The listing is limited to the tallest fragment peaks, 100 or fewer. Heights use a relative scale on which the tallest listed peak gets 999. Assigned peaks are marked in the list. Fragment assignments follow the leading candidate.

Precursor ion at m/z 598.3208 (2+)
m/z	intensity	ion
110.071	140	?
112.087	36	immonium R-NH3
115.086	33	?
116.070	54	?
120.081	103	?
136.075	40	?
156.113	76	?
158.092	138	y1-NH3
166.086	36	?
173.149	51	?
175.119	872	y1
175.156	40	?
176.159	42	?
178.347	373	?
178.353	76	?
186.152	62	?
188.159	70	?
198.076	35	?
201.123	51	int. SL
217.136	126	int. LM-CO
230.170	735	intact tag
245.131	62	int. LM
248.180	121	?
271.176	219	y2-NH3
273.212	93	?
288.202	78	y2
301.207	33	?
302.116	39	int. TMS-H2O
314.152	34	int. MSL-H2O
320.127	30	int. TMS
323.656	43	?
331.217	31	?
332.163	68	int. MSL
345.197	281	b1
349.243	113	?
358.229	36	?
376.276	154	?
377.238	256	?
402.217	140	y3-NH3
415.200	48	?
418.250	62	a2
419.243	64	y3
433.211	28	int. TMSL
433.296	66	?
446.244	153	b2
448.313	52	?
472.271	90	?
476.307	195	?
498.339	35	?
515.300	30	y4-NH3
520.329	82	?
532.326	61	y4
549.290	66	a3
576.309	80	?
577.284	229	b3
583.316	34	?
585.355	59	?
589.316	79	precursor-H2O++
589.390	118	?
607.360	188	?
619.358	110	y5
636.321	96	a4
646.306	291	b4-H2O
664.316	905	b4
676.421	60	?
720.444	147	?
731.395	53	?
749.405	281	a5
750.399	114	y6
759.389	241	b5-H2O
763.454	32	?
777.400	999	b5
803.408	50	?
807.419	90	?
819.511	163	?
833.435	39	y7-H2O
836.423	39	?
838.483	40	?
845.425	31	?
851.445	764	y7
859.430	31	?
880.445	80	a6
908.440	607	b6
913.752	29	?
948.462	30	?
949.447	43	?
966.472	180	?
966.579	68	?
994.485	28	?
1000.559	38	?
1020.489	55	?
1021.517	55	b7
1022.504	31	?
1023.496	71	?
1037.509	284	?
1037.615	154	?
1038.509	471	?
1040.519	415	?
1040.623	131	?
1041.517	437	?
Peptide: [TMT6plex]-DTMSLMIR (prob. 99%)
Error: -2.8 ppm
Intensity explained: 57%
Bonds covered: 7 of 7
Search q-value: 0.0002
Neutral mass: 1194.627 Da

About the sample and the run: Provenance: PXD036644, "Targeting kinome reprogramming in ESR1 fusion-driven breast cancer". The study's record names Homo sapiens and Mus musculus. Recorded for this sample: material: patient-derived xenograft tumor; clinical group: ER-positive breast cancer; fraction: 04. The peptides result from digestion with trypsin. The instrument in this experiment was LTQ Orbitrap; ions were fragmented by HCD.